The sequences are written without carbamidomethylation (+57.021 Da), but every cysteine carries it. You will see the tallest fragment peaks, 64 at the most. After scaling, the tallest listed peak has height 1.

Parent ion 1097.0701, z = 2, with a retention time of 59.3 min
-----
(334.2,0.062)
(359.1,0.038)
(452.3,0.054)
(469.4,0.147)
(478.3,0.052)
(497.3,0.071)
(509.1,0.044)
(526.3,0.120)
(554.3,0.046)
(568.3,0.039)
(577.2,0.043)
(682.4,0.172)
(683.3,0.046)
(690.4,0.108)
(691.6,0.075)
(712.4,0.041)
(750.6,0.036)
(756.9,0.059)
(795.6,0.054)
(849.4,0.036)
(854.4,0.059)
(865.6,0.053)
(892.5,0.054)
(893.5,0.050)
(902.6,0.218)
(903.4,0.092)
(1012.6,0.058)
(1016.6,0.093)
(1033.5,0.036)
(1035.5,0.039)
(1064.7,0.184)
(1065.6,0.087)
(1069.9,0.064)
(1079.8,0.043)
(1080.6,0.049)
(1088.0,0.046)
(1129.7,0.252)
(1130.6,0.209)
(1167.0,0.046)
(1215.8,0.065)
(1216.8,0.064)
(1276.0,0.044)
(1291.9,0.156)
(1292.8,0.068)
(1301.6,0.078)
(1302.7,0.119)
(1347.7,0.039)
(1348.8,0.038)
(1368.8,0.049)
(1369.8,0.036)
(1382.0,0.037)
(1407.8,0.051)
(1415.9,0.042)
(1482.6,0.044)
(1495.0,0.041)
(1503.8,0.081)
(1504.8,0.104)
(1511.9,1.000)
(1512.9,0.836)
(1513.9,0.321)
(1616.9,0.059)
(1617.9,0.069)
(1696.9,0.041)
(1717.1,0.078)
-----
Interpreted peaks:
- 478.3: y4
- 690.4: y6 +IV
- 902.6: y8 +PD
- 1016.6: y9 +N
- 1129.7: y10 +L
- 1301.6: y12 +GD
- 1511.9: y14 +PI
- 1696.9: y16 +GK
- 334.2: b3 +LGY
- 497.3: b4 +Y
- 554.3: b5 +G
- 682.4: b6 +K
- 892.5: b8 +PI
- 1064.7: b10 +GD
- 1503.8: b14
- 1616.9: b15 +I
- 469.4: a4
- 526.3: a5
- 683.3: b6 isotope
- 903.4: y8 isotope
- 1065.6: b10 isotope
- 1130.6: y10 isotope
- 1512.9: y14 isotope
- 1617.9: b15 isotope
Suggested sequence: LGYYGKPIGDLNPDIVEMAK
P(correct): 99%
Modified residues: none; Chemical formula: C100H157N23O30S; Calculated monoisotopic mass: 2192.1187 Da; Backbone bonds with an ion: 11 of 19; Organism: Cutibacterium granulosum; Precursor neutral mass: 2192.126 Da; Residues the ladder does not order: L1-Y3, P7-I8, G9-D10, P13-D14, E17-K20

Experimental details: The sample was taken from Cutibacterium granulosum DSM 20700. Enzyme used for proteolysis: trypsin. The mass spectrometer used was Orbitrap Fusion Lumos, with CID as the fragmentation method. The fragment scans are low resolution (about ±0.5 m/z).